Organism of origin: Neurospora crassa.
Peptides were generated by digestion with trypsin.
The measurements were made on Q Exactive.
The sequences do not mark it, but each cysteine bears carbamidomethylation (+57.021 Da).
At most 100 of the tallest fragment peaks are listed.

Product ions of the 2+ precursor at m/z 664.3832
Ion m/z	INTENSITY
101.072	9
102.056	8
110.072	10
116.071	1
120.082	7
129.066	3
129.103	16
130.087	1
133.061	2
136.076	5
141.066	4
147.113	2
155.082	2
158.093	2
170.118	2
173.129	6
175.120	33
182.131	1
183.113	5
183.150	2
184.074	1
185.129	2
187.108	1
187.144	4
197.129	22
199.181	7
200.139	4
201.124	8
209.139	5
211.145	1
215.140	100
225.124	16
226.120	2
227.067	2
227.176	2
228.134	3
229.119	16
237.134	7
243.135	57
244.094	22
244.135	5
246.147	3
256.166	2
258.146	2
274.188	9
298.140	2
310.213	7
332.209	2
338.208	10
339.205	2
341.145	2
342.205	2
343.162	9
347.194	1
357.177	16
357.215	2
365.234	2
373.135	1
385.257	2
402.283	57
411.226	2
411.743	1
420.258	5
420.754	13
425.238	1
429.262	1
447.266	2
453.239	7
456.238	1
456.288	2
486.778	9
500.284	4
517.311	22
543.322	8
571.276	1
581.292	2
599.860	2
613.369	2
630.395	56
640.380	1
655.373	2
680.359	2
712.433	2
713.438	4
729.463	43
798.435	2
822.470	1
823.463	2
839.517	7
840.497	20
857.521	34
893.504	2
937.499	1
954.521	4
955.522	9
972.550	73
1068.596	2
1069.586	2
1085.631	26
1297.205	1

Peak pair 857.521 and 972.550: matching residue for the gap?
A difference of 115.029 is observed; it matches aspartate (D), residue mass 115.027.

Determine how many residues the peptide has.
11 amino acid residues.

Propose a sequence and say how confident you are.
1. ELIDQVLDKVR: very high, 99%

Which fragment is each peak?
215.140 -> a2+, 972.550 -> y8+, 402.283 -> y3+, 243.135 -> b2+, 630.395 -> y5+, 729.463 -> y6+, 857.521 -> y7+, 175.120 -> y1+, 1085.631 -> y9+, 517.311 -> y4+, 244.094 -> int DQ, 840.497 -> y7-NH3+, 225.124 -> b2-H2O+, 357.177 -> int IDQ, 229.119 -> int ID, 420.754 -> y7-NH3++, 338.208 -> b3-H2O+, 955.522 -> y8-NH3+, 101.072 -> immonium Q, 274.188 -> y2+, 486.778 -> y8++, 343.162 -> int DQV, 543.322 -> y9++, 201.124 -> int ID-CO, 102.056 -> a1+, 839.517 -> y7-H2O+, 199.181 -> int LI-CO, 453.239 -> b4-H2O+, 420.258 -> y7-H2O++, 200.139 -> int QV-CO, 500.284 -> y4-NH3+, 228.134 -> int QV, 385.257 -> y3-NH3+, 655.373 -> precursor-H2O++, 342.205 -> int LID, 712.433 -> y6-NH3+, 227.176 -> int LI, 613.369 -> y5-NH3+, 599.860 -> y10++, 1068.596 -> y9-NH3+, 581.292 -> b5-H2O+, 365.234 -> y6++, 357.215 -> int LDK, 680.359 -> b6-H2O+, 158.093 -> y1-NH3+, 429.262 -> y7++

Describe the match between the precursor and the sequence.
Taking 664.3826 as the calculated m/z, the error equals +0.9 ppm.

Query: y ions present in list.
y1, y2, y3, y4, y5, y6, y7, y8, y9 and y10.